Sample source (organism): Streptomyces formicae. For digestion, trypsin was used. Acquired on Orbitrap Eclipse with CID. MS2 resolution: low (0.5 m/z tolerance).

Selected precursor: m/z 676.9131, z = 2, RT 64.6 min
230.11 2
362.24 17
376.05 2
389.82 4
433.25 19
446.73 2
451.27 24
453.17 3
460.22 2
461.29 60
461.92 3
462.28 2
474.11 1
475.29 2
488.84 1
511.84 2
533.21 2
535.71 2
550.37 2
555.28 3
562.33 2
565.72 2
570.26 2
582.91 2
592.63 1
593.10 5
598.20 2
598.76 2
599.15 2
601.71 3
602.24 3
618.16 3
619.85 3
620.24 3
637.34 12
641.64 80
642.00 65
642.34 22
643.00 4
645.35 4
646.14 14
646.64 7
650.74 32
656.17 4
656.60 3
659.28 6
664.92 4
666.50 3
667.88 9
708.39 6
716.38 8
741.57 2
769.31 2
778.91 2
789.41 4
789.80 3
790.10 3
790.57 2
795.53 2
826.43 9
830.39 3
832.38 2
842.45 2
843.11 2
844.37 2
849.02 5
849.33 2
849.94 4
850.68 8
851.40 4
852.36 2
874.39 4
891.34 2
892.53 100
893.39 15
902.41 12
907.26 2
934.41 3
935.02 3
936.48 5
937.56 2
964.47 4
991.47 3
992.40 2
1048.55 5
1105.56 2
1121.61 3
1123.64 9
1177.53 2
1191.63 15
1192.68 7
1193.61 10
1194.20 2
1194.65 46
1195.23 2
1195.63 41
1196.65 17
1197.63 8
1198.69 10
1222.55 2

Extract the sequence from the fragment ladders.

The precursor at m/z 676.9131 with charge 2+ has a neutral mass of 1351.812 Da.

y series, read from the C-terminus, starting from water plus a proton (19.018):
y1 451.27: +432.25 = K(+304.21)
y2 637.34: +186.07 = W
y3 708.39: +71.05 = A
y5 892.53: +184.14 = a gap (could be A + L/I, or P + S, in either order)
y6 991.47: +98.94 = V
From the final y ion to the full peptide (MH+): 361.35 = G with the terminal +304.21

b-ion ladder, read starting at the N-terminus, from a single proton (1.007):
b1 362.24: +361.23 = G with the terminal +304.21
b2 461.29: +99.05 = V
b4 645.35: +184.06 = a gap (could be A + L/I, or P + S, in either order)
b5 716.38: +71.03 = A
b6 902.41: +186.03 = W
From the last b ion to the whole peptide (MH+ - H2O): 432.40 = K(+304.21)

Result: [TMTpro]-GV<gap 184.06>AWK[TMTpro], incomplete where a mass is shown.

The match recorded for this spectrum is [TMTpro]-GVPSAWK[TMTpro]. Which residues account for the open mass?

The gap of 184.06 is PS, calculated 184.085.
Total: 1351.811 Da calculated, 1351.812 Da from the precursor.

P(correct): 99%
Peak labels:
451.27 y1
637.34 y2
708.39 y3
892.53 y5
991.47 y6
362.24 b1
461.29 b2
645.35 b4
716.38 b5
902.41 b6
620.24 y2-NH3
433.25 a2 or y1-H2O
667.88 precursor-H2O++
893.39 y5 13C
992.40 y6 13C